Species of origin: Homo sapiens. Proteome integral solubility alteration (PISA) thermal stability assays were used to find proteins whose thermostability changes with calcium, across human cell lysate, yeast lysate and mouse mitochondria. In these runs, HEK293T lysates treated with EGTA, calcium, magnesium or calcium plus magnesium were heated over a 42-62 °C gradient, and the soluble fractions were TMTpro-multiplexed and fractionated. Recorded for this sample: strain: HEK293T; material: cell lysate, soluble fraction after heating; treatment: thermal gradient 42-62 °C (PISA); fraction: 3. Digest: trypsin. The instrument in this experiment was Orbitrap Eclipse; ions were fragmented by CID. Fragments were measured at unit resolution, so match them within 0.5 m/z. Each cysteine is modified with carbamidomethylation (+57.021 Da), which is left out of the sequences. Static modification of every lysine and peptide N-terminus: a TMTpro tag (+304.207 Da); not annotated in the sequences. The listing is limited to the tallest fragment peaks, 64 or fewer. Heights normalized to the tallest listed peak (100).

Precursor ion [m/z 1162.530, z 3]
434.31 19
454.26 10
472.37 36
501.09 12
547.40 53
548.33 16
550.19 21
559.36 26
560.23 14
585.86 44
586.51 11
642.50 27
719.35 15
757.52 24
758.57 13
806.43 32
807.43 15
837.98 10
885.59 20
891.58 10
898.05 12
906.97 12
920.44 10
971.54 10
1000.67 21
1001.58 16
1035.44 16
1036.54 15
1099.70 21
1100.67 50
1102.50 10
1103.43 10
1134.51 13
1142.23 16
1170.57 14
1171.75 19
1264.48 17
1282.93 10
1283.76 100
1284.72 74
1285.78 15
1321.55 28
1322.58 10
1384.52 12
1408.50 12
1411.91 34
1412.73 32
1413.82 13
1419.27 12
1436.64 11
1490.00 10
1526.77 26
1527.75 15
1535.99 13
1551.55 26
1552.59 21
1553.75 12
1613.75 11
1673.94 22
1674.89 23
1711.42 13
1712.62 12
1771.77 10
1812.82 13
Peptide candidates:
1. EIPIQDVAIQDFTCDDGNDDNSCSPLSR 99%
Formula: C137[13C]7H226N38[15N]2O56S2
Monoisotopic mass: 3484.5683 Da
Backbone bonds with an ion: 19 of 27
Peaks accounted for:
472.37	y4
559.36	y5
719.35	y6
806.43	y7
920.44	y8
1035.44	y9
1264.48	y11
1321.55	y12
1436.64	y13
1551.55	y14
1812.82	y16
906.97	y16^2
434.31	b1
547.40	b2
757.52	b4
885.59	b5
1000.67	b6
1099.70	b7
1170.57	b8
585.86	b8^2
1411.91	b10
1673.94	b12
898.05	y16-H2O^2
971.54	y17-H2O^2
1283.76	b9 or b20^2
1526.77	y27^2 or b11
548.33	b2 isotope
758.57	b4 isotope
807.43	y7 isotope
1001.58	b6 isotope
1322.58	y12 isotope
1412.73	b10 isotope
1552.59	y14 isotope
1674.89	b12 isotope